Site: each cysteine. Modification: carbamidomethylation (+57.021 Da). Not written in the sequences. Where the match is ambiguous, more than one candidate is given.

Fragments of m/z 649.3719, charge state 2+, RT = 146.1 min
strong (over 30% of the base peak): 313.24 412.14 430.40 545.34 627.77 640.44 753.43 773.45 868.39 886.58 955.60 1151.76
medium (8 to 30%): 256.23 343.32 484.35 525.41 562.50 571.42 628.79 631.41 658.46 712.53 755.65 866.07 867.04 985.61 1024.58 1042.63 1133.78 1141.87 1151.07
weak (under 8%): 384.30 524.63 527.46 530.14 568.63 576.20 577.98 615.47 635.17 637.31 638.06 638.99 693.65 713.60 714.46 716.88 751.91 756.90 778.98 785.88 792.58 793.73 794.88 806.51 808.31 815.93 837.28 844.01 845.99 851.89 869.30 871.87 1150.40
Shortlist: {"[Carbamyl]-IVGVLDIDSPVK": "90%"}
Chemical formula: C58H100N14O19
Calculated monoisotopic mass: 1296.7289 Da
Precursor error: +0.3 ppm
Intensity explained: 59%
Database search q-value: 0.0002
Source protein: Protein YtsP (ytsP, O34553)
Residues: 128-139
Residues the ladder does not order: P10-V11
Assignments: y3+ (343.32), y4+ (430.40), y5+ (545.34), y6+ (658.46), y7+ (773.45), y8+ (886.58), y9+ (985.61), y10+ (1042.63), y11+ (1141.87), y11++ (571.42), b2+ (256.23), b3+ (313.24), b5+ (525.41), b7+ (753.43), b9+ (955.60), b11+ (1151.76), y9-H2O++ (484.35), y11-H2O++ (562.50), b11-H2O+ (1133.78), a4+ (384.30), y10-H2O+ or a10+ (1024.58)

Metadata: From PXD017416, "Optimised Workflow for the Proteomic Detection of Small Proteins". The biological source of the sample is Bacillus subtilis subsp. subtilis str. 168. Recorded for this sample: strain: 168 trp+; material: cells; extract: Lys-C digest; method: LTQ Orbitrap Elite, CID. Fragmentation | CID. Low-resolution MS/MS; allow 0.5 m/z on fragment masses.